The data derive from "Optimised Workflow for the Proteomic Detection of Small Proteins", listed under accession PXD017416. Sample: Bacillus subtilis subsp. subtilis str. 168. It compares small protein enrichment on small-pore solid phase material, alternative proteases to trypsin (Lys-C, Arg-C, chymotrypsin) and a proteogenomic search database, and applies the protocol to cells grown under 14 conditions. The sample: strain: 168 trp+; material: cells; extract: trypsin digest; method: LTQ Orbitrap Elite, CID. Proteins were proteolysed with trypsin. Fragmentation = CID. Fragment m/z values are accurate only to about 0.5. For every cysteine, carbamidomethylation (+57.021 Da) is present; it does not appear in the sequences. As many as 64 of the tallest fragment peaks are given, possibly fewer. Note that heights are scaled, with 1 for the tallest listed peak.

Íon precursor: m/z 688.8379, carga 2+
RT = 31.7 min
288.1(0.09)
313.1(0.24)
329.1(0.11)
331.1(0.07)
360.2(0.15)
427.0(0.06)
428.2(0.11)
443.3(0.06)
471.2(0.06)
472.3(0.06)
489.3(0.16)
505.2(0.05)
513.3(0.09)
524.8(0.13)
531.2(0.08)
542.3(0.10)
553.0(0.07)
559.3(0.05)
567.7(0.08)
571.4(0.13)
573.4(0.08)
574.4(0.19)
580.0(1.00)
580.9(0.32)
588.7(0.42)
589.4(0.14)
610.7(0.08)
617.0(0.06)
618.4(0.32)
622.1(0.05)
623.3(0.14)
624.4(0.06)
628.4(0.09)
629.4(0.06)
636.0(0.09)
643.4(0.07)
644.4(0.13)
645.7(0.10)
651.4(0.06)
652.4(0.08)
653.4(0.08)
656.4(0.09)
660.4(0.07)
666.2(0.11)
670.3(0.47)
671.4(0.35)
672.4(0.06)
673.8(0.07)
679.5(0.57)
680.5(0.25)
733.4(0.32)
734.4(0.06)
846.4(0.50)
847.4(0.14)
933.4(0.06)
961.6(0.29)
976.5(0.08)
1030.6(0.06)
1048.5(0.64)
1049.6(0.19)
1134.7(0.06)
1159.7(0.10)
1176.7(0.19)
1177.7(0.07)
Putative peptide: SIQSDLDEEKGR (confident)
Theoretical neutral mass: 1375.6579 Da
Error: +2.4 ppm
Bond coverage: 8 of 11
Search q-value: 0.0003
From protein: Uncharacterized beta-barrel protein YwiB (ywiB, O07624)
Organism: Bacillus subtilis
Measured neutral mass: 1375.661 Da
Residues whose order the peaks leave open: S1-I2, K10-R12
Annotation: y3 360.2; y4 489.3; y5 618.4; y6 733.4; y7 846.4; y8 961.6; y9 1048.5; y9^2 524.8; y10 1176.7; y10^2 588.7; b3 329.1; b5 531.2; b6 644.4; y9-H2O 1030.6; y10-NH3 1159.7; b5-H2O 513.3; prec-H2O^2 679.5; y6 isotope 734.4; y7 isotope 847.4; y9 isotope 1049.6; y10 isotope 1177.7